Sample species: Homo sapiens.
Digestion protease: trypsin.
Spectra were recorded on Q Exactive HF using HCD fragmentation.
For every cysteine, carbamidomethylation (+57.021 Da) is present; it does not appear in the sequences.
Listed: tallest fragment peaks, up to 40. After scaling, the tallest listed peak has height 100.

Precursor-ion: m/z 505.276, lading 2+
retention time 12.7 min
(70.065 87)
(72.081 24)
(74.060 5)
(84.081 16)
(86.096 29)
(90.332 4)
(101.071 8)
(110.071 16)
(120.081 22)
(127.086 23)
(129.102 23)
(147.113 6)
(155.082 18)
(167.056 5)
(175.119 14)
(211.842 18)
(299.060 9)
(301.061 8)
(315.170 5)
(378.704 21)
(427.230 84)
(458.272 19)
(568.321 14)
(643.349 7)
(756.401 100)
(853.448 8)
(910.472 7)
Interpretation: VGPP[Oxidation]GQP[Oxidation]GLR, 0.75 or anything else, 0.25
Neutral mass: 1008.537 Da
Fragment assignments: 756.401 is y7; 70.065 is immonium P; 427.230 is y8^2; 86.096 is immonium L/I; 72.081 is immonium V; 129.102 is a2; 127.086 is int(GP-CO); 378.704 is y7^2; 458.272 is y4; 155.082 is int(GP); 175.119 is y1; 101.071 is immonium Q; 853.448 is y8; 643.349 is y6; 910.472 is y9